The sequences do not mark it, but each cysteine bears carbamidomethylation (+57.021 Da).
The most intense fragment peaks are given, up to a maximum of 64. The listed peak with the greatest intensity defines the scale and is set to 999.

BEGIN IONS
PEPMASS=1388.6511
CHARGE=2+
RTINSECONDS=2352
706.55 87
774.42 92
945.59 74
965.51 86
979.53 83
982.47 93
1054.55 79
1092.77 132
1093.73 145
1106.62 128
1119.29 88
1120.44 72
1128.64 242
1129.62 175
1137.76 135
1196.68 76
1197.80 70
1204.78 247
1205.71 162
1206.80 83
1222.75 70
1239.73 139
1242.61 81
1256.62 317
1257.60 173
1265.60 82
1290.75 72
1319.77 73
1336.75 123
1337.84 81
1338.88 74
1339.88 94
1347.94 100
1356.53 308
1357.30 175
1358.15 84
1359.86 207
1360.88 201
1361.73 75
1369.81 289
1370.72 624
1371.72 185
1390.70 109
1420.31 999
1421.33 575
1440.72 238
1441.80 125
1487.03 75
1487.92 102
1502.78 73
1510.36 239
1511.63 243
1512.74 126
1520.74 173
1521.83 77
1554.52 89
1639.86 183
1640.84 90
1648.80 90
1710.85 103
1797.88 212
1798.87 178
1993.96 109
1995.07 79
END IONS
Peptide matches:
  GFVSYDNPVSAQAAIQSM(+15.99)NGFQIGMK: fair, 70%
  GFVSYDNPVSAQAAIQSMNGFQIGM(+15.99)K: speculative, 20%
From protein: CUGBP Elav-like family member 1 (CELF1, Q92879)
Organism: Homo sapiens
Precursor neutral mass: 2775.288 Da
Assigned peaks, taking the likeliest candidate: {"1256.62": "y11", "1369.81": "y12", "1511.63": "y14", "1128.64": "y10", "1440.72": "y13", "1797.88": "y17", "1639.86": "y15", "1798.87": "y17 isotope", "1129.62": "y10 isotope", "1520.74": "b15", "1257.60": "y11 isotope", "1512.74": "y14 isotope", "1441.80": "y13 isotope", "1336.75": "b13", "1390.70": "b14-NH3", "1993.96": "y19", "1710.85": "y16", "1640.84": "y15 isotope", "1648.80": "b16", "979.53": "b9", "1265.60": "b12", "1337.84": "b13 isotope", "1054.55": "y20²⁺", "1995.07": "y19 isotope", "1521.83": "b15 isotope", "1502.78": "b15-H2O", "1319.77": "b13-NH3"}

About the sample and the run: The sample under study is from Homo sapiens. Proteins were digested with trypsin. Peptides were fragmented with CID and the spectra were recorded on Orbitrap Fusion Lumos. Fragments were measured at unit resolution, so match them within 0.5 m/z.